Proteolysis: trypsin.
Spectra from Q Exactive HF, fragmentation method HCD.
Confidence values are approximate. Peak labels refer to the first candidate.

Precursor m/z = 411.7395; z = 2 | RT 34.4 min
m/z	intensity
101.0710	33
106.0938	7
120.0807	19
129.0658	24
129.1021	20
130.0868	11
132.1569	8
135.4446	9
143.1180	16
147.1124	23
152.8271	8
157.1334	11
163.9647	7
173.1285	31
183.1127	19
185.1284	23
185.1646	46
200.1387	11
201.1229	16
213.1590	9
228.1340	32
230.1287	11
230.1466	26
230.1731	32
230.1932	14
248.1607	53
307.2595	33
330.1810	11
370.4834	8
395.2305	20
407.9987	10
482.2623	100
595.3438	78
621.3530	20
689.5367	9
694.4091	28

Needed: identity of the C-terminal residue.
K (lysine).

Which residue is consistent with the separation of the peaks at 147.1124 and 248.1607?
The residue mass of threonine (T) is 101.0477, which matches the gap of 101.0483.

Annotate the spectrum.
mz,ion
101.0710,a2
120.0807,immonium F
129.0658,b2
129.1021,y1-H2O
130.0868,y1-NH3
147.1124,y1
173.1285,IS-CO internal
183.1127,IS-H2O internal
185.1646,VI-CO internal
200.1387,a3
201.1229,IS internal
213.1590,VI internal
228.1340,b3
230.1466,y2-H2O
248.1607,y2
395.2305,y3
482.2623,y4
595.3438,y5
694.4091,y6

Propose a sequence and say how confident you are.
{"GAVISFTK": 0.99}